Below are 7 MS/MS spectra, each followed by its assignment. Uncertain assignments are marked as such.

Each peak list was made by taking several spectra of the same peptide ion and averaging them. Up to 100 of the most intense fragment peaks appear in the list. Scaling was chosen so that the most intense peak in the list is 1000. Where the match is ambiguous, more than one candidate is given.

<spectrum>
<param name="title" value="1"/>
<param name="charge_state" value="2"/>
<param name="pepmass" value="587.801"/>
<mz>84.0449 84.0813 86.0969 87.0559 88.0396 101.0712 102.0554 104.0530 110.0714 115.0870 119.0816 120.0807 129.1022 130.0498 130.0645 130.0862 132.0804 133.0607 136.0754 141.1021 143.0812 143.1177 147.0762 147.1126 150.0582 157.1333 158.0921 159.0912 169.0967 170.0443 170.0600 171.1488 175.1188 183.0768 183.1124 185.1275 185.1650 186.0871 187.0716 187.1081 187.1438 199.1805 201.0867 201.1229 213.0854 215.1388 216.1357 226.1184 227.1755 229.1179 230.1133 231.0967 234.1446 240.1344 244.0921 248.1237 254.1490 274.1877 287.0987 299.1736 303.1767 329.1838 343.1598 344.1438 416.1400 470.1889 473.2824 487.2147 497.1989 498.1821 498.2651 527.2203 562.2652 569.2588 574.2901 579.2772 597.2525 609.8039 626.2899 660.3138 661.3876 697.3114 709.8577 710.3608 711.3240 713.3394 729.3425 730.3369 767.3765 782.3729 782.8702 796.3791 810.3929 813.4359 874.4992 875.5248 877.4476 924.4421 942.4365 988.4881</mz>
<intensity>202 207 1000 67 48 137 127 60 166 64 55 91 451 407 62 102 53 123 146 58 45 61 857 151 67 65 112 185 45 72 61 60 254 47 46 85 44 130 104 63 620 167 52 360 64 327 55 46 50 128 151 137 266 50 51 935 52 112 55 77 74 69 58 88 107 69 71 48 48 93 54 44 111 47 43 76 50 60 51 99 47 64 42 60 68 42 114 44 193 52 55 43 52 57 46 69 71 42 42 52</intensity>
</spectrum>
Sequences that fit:
- TIVN[+0.9840]GNEVVTQ 0.70
- TIVNGN[+0.9840]EVVTQ 0.20
The fragments leave the site open.
Assigned peaks under the best match: 84.0449 is imm E-H2O, 86.0969 is imm L/I, 87.0559 is imm N, 101.0712 is imm Q, 102.0554 is imm E, 130.0498 is y1-NH3, 147.0762 is y1, 187.1438 is a2, 215.1388 is b2, 230.1133 is y2-H2O, 231.0967 is y2-NH3, 248.1237 is y2, 287.0987 is int. N[+0.9840]GN, 329.1838 is y3-H2O, 343.1598 is int. NEV, 416.1400 is int. N[+0.9840]GNE, 579.2772 is prec-NH3++, 711.3240 is b7-H2O, 729.3425 is b7, 730.3369 is b7 13C, 810.3929 is b8-H2O, 942.4365 is y9-H2O

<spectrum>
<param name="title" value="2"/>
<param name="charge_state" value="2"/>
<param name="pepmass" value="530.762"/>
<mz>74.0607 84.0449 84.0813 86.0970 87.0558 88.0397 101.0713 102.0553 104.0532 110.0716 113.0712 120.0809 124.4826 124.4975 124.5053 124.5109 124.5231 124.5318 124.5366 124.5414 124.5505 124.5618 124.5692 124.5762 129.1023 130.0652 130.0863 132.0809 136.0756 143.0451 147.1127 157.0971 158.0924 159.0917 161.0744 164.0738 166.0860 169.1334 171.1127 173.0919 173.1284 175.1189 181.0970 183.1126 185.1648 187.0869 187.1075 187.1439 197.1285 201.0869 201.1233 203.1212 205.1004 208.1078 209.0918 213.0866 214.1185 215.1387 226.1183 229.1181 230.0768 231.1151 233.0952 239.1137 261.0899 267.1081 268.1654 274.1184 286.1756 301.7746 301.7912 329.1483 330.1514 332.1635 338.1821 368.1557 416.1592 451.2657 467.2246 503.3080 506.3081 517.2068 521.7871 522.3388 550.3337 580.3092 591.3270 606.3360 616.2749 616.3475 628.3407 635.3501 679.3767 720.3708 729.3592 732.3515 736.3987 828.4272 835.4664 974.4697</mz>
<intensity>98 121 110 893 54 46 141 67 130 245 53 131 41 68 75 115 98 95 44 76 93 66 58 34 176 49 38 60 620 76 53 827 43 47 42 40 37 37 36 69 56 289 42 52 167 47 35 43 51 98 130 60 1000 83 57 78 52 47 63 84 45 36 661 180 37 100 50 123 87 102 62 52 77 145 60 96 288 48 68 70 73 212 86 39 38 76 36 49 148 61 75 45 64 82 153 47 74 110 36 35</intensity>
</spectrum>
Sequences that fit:
- TMVIVTHEM 0.99
Intensity explained: 39%
Assigned peaks: 74.0607 is a1, 84.0449 is imm E-H2O, 86.0970 is imm L/I, 102.0553 is imm E, 104.0532 is imm M, 110.0716 is imm H, 205.1004 is a2, 233.0952 is b2, 261.0899 is y2-H2O, 332.1635 is b3, 338.1821 is int. VTH, 368.1557 is int. THE, 416.1592 is y3, 451.2657 is int. IVTH, 467.2246 is int. VTHE, 517.2068 is y4, 616.2749 is y5, 729.3592 is y6, 828.4272 is y7

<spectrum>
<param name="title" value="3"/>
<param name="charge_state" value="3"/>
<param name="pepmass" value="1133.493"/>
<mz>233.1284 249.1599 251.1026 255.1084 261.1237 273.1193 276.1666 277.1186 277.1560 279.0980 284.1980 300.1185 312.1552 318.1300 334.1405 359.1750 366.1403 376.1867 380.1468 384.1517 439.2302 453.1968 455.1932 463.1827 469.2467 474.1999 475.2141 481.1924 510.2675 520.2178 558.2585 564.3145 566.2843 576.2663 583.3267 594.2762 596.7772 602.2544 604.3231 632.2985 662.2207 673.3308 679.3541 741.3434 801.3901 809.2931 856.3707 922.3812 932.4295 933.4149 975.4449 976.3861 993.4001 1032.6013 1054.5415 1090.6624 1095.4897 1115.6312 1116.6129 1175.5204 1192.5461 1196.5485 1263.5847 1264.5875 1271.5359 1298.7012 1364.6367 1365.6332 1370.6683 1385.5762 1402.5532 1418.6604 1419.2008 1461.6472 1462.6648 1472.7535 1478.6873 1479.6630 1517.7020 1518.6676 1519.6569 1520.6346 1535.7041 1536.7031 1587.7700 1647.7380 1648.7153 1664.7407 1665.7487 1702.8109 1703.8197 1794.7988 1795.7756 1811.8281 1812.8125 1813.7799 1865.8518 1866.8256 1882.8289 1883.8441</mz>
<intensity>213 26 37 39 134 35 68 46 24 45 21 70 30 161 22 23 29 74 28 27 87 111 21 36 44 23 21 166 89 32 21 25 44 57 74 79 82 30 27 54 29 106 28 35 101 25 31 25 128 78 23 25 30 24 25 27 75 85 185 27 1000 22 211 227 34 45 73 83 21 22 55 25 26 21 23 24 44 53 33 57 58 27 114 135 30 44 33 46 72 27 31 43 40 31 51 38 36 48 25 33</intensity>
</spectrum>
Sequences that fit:
- TTDYIFDWDNMLAFEGN[+0.9840]TAPYMQYAYTR 0.98
Intensity explained: 75%
Assigned peaks: 233.1284 is int. PY-CO, 249.1599 is int. YI-CO, 251.1026 is int. DY-CO, 261.1237 is int. PY, 276.1666 is y2, 277.1186 is int. FE, 277.1560 is int. YI, 279.0980 is int. DY, 300.1185 is b3-H2O, 318.1300 is b3, 334.1405 is int. FEG, 359.1750 is int. NML, 376.1867 is int. IFD, 380.1468 is int. TDY, 439.2302 is y3, 453.1968 is a4, 463.1827 is b4-H2O, 474.1999 is int. DNML, 481.1924 is b4, 510.2675 is y4, 520.2178 is int. PYMQ, 566.2843 is a5, 576.2663 is b5-H2O, 594.2762 is b5, 596.7772 is y9++, 632.2985 is y10++, 673.3308 is y5, 741.3434 is b6, 801.3901 is y6, 856.3707 is b7, 932.4295 is y7, 933.4149 is y16-H2O++, 1095.4897 is y8, 1175.5204 is y9-NH3, 1192.5461 is y9, 1263.5847 is y10, 1264.5875 is y10 13C, 1271.5359 is b10, 1364.6367 is y11, 1365.6332 is y11 13C, 1402.5532 is b11, 1461.6472 is y12-H2O, 1462.6648 is y12-H2O 13C, 1479.6630 is y12, 1518.6676 is y13-H2O, 1519.6569 is y13-NH3, 1536.7031 is y13, 1647.7380 is y14-H2O, 1648.7153 is y14-NH3, 1665.7487 is y14, 1794.7988 is y15-H2O, 1795.7756 is y15-NH3, 1812.8125 is y15, 1866.8256 is y16-NH3, 1883.8441 is y16

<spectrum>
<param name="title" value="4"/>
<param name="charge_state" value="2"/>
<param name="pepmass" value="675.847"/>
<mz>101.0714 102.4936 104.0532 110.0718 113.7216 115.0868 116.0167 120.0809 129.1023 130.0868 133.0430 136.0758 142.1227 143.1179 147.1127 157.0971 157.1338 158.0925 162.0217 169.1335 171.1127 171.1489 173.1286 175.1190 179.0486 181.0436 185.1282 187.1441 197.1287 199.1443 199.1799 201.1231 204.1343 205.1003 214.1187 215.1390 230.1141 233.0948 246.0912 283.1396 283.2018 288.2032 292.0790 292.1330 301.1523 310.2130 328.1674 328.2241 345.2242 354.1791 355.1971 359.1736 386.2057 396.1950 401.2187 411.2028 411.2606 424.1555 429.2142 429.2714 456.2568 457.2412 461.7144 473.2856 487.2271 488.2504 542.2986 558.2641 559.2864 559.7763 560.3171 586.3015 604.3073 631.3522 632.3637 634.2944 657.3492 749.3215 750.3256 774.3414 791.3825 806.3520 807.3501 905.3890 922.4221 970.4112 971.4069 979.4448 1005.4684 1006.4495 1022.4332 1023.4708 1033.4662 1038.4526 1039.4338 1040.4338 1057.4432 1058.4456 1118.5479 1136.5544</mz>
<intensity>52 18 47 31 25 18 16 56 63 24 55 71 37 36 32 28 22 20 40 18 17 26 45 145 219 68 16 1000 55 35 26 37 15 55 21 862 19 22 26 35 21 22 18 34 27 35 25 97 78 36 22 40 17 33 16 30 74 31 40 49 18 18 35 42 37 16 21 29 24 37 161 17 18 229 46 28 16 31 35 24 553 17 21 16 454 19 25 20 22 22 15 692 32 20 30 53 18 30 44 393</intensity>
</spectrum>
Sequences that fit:
- TLLTMC[+57.0215]ASQGLR 0.99
Intensity explained: 73%
Assigned peaks: 101.0714 is imm Q, 104.0532 is imm M, 133.0430 is imm C(cam), 143.1179 is int. GL-CO, 158.0925 is y1-NH3, 171.1127 is int. GL, 175.1190 is y1, 187.1441 is a2, 197.1287 is b2-H2O, 205.1003 is int. TM-CO, 215.1390 is b2, 233.0948 is int. TM, 288.2032 is y2, 292.0790 is int. MC[+57.0215], 310.2130 is b3-H2O, 328.2241 is b3, 345.2242 is y3, 386.2057 is int. SQGL, 396.1950 is y7++, 411.2606 is b4-H2O, 429.2714 is b4, 456.2568 is y4-NH3, 461.7144 is y8++, 473.2856 is y4, 542.2986 is b5-H2O, 559.7763 is y10-H2O++, 560.3171 is b5, 631.3522 is y6, 632.3637 is y6 13C, 791.3825 is b7, 905.3890 is y8-NH3, 922.4221 is y8, 1005.4684 is y9-H2O, 1023.4708 is y9, 1118.5479 is y10-H2O, 1136.5544 is y10

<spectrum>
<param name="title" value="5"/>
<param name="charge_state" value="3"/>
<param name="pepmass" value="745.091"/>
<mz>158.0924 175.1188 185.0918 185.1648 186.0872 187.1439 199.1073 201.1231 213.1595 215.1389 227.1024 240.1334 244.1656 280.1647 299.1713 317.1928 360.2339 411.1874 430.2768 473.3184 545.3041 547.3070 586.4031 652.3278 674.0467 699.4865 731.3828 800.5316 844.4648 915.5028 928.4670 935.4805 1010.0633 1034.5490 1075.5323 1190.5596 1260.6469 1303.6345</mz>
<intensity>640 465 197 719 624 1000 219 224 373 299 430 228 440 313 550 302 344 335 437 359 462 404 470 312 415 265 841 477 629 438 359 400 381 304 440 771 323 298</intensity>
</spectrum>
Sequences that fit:
- TIPPTDIQLYYQTLLIGRK 0.90
Intensity explained: 26%
Assigned peaks: 187.1439 is a2, 215.1389 is b2, 360.2339 is y3, 411.1874 is int. PPTD, 473.3184 is y4, 586.4031 is y5, 652.3278 is int. PPTDIQ, 699.4865 is y6, 800.5316 is y7, 1010.0633 is y17++

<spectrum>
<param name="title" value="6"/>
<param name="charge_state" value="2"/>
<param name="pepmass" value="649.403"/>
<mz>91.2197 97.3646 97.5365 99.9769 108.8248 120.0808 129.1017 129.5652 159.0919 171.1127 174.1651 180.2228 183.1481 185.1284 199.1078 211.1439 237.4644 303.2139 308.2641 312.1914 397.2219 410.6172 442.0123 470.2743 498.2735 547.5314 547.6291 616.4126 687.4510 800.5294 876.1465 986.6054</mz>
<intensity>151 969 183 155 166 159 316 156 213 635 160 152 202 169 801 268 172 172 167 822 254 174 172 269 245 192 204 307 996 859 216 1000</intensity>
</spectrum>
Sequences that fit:
- TPLWLASLIRK 0.99
Intensity explained: 68%
Assigned peaks: 129.1017 is y1-H2O, 159.0919 is imm W, 171.1127 is a2, 183.1481 is int. PL-CO, 185.1284 is int. LA, 199.1078 is b2, 211.1439 is int. PL, 303.2139 is y2, 312.1914 is b3, 397.2219 is int. PLW, 470.2743 is a4, 498.2735 is b4, 616.4126 is y5, 687.4510 is y6, 800.5294 is y7, 986.6054 is y8

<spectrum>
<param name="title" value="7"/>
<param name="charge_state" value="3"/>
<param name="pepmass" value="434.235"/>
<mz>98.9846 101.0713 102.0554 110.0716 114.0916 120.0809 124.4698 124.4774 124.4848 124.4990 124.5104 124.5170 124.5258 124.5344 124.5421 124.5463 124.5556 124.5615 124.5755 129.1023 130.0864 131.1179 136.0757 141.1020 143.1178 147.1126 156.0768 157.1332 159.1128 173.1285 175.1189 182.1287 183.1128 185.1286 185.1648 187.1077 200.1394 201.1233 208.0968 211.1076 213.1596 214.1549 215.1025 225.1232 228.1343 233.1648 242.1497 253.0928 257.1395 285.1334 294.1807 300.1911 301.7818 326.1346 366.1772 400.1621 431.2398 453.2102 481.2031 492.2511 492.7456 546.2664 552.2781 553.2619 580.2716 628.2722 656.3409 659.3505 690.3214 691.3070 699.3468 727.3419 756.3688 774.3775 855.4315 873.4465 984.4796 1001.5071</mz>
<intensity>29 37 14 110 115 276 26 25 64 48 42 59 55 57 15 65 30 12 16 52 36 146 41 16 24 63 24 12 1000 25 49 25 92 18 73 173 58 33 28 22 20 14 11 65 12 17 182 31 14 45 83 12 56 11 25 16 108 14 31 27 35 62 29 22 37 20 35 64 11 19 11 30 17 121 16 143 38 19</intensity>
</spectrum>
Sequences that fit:
- SVIQVDLDHFK 0.99
Intensity explained: 65%
Assigned peaks: 101.0713 is imm Q, 110.0716 is imm H, 120.0809 is imm F, 129.1023 is y1-H2O, 130.0864 is y1-NH3, 147.1126 is y1, 159.1128 is a2, 185.1648 is int. VI-CO, 187.1077 is b2, 200.1394 is int. QV-CO, 213.1596 is int. VI, 214.1549 is int. IQ-CO, 215.1025 is int. VD, 228.1343 is int. QV, 242.1497 is int. IQ, 253.0928 is int. DH, 257.1395 is int. HF-CO, 285.1334 is int. HF, 294.1807 is y2, 300.1911 is b3, 366.1772 is int. LDH, 400.1621 is int. DHF, 431.2398 is y3, 481.2031 is int. DLDH, 492.2511 is y8-H2O++, 492.7456 is y8-NH3++, 546.2664 is y4, 659.3505 is y5, 756.3688 is y6-H2O, 774.3775 is y6, 855.4315 is y7-H2O, 873.4465 is y7, 984.4796 is y8-NH3, 1001.5071 is y8

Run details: The sample derives from Escherichia coli. Fragmentation mode: HCD.